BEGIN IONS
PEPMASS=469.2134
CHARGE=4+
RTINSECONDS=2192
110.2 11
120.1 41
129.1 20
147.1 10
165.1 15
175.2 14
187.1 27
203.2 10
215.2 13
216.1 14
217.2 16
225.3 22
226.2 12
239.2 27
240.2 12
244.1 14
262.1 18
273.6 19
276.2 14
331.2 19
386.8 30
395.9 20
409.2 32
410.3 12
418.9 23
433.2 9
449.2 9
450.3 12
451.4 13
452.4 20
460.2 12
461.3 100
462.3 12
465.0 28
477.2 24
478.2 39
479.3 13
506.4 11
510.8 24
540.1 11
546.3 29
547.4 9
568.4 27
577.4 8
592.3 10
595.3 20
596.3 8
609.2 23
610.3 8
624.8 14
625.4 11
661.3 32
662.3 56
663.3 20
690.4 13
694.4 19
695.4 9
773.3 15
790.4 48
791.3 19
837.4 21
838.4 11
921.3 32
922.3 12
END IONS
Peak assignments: 175.2 y1 +R | 262.1 y2 +S | 409.2 y3 +F | 546.3 y4 +H | 273.6 y4²⁺ | 661.3 y5 +D | 790.4 y6 +Q(+0.98) | 395.9 y6²⁺ | 921.3 y7 +M | 461.3 y7²⁺ | 510.8 y8²⁺ +V | 568.4 y9²⁺ +D | 624.8 y10²⁺ +L | 690.4 y11²⁺ +M | 773.3 y6-NH3 | 478.2 b4-NH3 | 609.2 b5-NH3 | 418.9 b7-H2O²⁺ | 477.2 b8²⁺ or b4-H2O | 465.0 parent-H2O⁴⁺ | 110.2 immonium H | 120.1 immonium F | 410.3 y3+i | 479.3 b4-NH3+i | 547.4 y4+i | 610.3 b5-NH3+i | 791.3 y6+i | 922.3 y7+i
Call: QQTHMLDVMQ(+0.98)DHFSR (confident, 98%)
Elemental formula: C78H120N24O26S2 | Monoisotopic mass: 1872.8247 Da | Precursor error: -0.1 ppm | Share of listed intensity explained: 55% | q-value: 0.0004 | Taxon: Homo sapiens | Observed mass: 1872.824 Da | Order not shown by the fragments: Q1-H4

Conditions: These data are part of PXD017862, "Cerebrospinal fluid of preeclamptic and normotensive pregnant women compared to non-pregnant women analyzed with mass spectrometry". The biological source of the sample is Homo sapiens. Conditions of this sample: material: cerebrospinal fluid; clinical group: non-pregnant. The digest was prepared with trypsin. Instrument used: Orbitrap Fusion Lumos. Fragmentation used: HCD. Fragment masses are of low resolution, good to about 0.5 m/z.